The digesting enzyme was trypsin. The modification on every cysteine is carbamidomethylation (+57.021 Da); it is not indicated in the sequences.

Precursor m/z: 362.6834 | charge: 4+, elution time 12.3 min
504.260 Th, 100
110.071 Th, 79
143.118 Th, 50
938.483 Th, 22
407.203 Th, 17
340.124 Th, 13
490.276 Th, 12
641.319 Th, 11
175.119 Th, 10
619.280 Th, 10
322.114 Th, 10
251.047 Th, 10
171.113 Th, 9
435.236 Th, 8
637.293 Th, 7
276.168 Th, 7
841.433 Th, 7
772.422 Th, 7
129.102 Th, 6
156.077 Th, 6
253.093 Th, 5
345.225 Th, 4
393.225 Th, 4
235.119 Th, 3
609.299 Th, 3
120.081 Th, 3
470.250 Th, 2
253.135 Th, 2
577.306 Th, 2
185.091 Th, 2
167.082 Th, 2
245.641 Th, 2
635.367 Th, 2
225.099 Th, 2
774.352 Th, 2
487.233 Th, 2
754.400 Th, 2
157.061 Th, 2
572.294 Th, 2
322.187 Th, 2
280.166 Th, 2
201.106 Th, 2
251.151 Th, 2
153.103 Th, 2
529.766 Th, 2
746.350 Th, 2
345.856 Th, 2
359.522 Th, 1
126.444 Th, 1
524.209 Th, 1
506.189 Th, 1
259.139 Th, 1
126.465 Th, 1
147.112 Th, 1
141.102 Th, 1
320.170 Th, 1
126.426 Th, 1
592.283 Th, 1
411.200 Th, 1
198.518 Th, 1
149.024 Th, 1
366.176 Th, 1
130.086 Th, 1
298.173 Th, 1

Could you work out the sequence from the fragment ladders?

Precursor neutral mass is 1446.704 Da (m/z 362.6834, charge state 4+).

The y-ion series, read from the C-terminus, with a start of 19.018 (water plus a proton):
y1 175.119: +156.101 = R
y2 276.168: +101.049 = T
y3 407.203: +131.035 = M
y4 504.260: +97.057 = P
y5 641.319: +137.059 = H
y6 754.400: +113.081 = L/I
y7 841.433: +87.033 = S
y8 938.483: +97.050 = P
Difference between MH+ and the last y ion: 509.23 = residues left unassigned

Partial sequence: (509.23 Da)PSLHPMTR. L = Leu or Ile.

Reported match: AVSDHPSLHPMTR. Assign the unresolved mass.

The gap of 509.23 is AVSDH, calculated 509.223.
Peptide mass: 1446.704 Da (calculated).

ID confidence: 99%
Matched peaks: 110.071 immonium H | 143.118 a2 | 153.103 b2-H2O | 167.082 PS-H2O internal | 171.113 b2 | 175.119 y1 | 185.091 PS internal | 225.099 DH-CO internal | 235.119 HP internal | 251.151 LH internal | 253.093 DH internal | 259.139 y2-NH3 | 276.168 y2 | 280.166 PSL-H2O internal | 298.173 PSL internal | 322.114 SDH-H2O internal | 340.124 SDH internal | 407.203 y3 | 435.236 HPSL internal | 487.233 y4-NH3 | 504.260 y4 | 529.766 y9-NH3^2 | 641.319 y5 | 754.400 y6 | 841.433 y7 | 938.483 y8
Probably mixed in: HKNLAAHVSPAFR (4+), giving 322.187 y2 | 393.225 y3 | 490.276 y4 | 577.306 y5 | 772.422 b7